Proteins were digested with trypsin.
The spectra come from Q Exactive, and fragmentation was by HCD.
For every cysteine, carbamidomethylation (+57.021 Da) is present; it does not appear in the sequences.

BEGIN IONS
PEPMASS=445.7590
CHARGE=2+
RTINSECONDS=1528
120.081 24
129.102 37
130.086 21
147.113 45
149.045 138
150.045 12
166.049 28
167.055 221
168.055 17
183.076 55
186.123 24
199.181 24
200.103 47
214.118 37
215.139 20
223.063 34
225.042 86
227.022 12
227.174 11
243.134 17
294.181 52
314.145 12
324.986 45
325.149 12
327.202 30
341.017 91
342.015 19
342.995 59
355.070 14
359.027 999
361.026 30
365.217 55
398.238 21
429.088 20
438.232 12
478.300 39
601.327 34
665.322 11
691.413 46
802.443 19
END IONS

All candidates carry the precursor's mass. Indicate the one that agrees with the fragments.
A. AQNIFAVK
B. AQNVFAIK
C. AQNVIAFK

Selected: C, AQNVIAFK. Count of matched b and y ions: 4 for A, 5 for B and 7 for C.

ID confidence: firm, 99%
Peaks accounted for: 120.08 (imm(F)); 129.10 (y1-H2O); 130.09 (y1-NH3); 147.11 (y1); 183.08 (b2-NH3); 200.10 (b2); 294.18 (y2); 314.15 (b3); 365.22 (y3); 478.30 (y4); 691.41 (y6); 802.44 (y7-NH3)